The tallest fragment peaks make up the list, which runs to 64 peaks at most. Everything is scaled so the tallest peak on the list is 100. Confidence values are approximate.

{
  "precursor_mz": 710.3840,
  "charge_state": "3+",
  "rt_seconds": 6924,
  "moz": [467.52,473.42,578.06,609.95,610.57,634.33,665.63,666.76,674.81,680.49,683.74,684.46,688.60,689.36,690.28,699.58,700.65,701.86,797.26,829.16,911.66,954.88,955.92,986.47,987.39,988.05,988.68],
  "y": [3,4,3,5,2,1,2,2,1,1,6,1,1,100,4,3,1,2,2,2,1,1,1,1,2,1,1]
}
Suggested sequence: [TMT6plex]-GM[Oxidation]NTLVGYDLVPEPK[TMT6plex] + a sodium ion in place of a proton (+21.982 Da) (site open) (40%)
Identified fragments: y2 = 473.42 | b9²⁺ = 609.95 | y4 = 699.58 | y4 M+1 = 700.65 | b13²⁺ = 829.16

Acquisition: Species: Mus musculus. Experimental condition: strain: Diversity Outbred; material: heart; mixed in run: 10 mice of ages 6, 12 and 18 months, both sexes. The proteins had been digested by trypsin. Instrument: Orbitrap Fusion (fragmentation by CID). Low-resolution MS/MS; allow 0.5 m/z on fragment masses.